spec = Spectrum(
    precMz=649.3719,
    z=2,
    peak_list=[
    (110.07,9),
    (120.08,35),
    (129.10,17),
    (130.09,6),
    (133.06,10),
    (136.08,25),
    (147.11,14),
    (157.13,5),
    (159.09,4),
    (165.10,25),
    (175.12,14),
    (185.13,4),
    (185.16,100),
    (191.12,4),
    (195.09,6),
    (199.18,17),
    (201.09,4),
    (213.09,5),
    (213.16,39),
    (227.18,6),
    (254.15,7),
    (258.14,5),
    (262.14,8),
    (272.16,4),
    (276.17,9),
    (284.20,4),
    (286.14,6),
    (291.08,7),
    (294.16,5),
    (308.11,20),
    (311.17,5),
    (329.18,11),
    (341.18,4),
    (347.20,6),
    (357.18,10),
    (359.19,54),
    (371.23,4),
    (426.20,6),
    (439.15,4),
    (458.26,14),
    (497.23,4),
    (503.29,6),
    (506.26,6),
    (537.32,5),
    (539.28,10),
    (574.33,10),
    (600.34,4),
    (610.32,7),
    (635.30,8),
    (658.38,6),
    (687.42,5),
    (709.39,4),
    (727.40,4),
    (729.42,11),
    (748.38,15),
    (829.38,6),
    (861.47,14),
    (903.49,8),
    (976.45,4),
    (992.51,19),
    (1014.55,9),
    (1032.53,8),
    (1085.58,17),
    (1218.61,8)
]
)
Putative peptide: VIAN[+0.9840]GIASIVPDK [firm]
PTMs: deamidation on N4
Chemical formula: C58H100N14O19
Theoretical neutral mass: 1296.7289 Da
Precursor error: +0.3 ppm
Backbone bonds with an ion: 9 of 12
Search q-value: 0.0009
Source protein: Hemolin (LOC118275461, A0A9R0EXC1)
Residues: 429-441
Order not shown by the fragments: V1-I2, N4-I6
Peaks accounted for: 147.11 -> y1+ +K; 262.14 -> y2+ +D; 359.19 -> y3+ +P; 458.26 -> y4+ +V; 658.38 -> y6+ +SI; 729.42 -> y7+ +A; 1014.55 -> y10+ +N[+0.9840]GI; 1085.58 -> y11+ +A; 213.16 -> b2+ +VI; 284.20 -> b3+ +A; 727.40 -> b8+; 129.10 -> y1-H2O+; 130.09 -> y1-NH3+; 341.18 -> y3-H2O+; 709.39 -> b8-H2O+; 185.16 -> a2+; 254.15 -> internal IAS-H2O; 272.16 -> internal IAS; 286.14 -> internal N[+0.9840]GI; 329.18 -> internal GIAS; 357.18 -> internal IAN[+0.9840]G; 371.23 -> internal ASIV

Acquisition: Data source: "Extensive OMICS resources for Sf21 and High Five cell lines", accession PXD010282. The study covers Spodoptera frugiperda and Trichoplusia ni. Sample conditions: strain: Sf21; material: cells; extract: tryptic peptides, high pH reversed-phase prefractionated; method: MaxQuant Andromeda peak list, HCD FTMS. Digest: trypsin. Fragment m/z values are singly charged equivalents where a charge could be assigned, and as recorded otherwise.